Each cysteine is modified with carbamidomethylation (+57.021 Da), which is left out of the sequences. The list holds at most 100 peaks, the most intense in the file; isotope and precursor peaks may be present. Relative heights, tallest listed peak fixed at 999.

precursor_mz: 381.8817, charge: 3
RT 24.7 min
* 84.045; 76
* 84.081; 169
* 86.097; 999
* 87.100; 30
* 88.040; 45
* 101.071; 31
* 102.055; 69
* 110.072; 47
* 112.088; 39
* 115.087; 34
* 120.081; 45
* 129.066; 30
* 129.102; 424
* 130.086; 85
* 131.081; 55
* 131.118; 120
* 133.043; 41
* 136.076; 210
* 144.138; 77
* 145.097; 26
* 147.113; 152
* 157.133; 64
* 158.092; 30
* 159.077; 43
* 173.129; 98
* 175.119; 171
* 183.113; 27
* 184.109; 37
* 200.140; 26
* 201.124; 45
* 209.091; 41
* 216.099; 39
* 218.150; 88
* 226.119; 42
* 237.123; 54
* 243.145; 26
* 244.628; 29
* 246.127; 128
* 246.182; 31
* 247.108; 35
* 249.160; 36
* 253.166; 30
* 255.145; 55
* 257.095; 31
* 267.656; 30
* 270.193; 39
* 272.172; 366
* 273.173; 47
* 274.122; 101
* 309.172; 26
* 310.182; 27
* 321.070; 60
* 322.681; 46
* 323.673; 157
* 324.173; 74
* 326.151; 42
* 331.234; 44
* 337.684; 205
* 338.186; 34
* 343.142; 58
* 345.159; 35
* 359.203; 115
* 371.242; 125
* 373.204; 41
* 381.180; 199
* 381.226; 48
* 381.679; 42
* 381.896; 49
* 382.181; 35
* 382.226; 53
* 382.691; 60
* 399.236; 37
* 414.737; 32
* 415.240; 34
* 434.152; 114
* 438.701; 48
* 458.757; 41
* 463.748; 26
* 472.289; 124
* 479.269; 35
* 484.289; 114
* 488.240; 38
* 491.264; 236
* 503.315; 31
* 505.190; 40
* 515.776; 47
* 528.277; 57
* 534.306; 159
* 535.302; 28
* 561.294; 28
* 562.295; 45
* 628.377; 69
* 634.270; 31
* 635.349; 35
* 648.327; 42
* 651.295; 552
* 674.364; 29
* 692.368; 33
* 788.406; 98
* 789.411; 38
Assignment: INKCGVISPR
Assignment confidence: 99%
Not ruled out: none found
Elemental formula: C48H86N16O14S
Cleavages seen: 8 of 9
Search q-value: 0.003
From protein: 40S ribosomal protein S15a (Esi_0051_0091, D7G3J4)
Location: 126-135
Peak assignments: immonium K-17 at 84.081; immonium L/I at 86.097; immonium L/I isotope at 87.100; immonium R-17 at 112.088; immonium C(cam) at 133.043; y1-17 at 158.092; y1 at 175.119; a2 at 200.140; y2-17 at 255.145; y2 at 272.172; y2 isotope at 273.173; y3 at 359.203; y8^2+ at 458.757; y4 at 472.289; y9^2+ at 515.776; y6 at 628.377; y7 at 788.406; y7 isotope at 789.411

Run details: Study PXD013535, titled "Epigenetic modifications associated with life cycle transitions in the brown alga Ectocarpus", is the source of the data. Taxon: Ectocarpus siliculosus. Recorded for this sample: strain: Ec32; material: histones from isolated nuclei; extract: acid-extracted histones, SDS-PAGE gel band, protease digest. Digested with trypsin. Tandem mass spectra were obtained on Q Exactive HF-X by means of HCD fragmentation.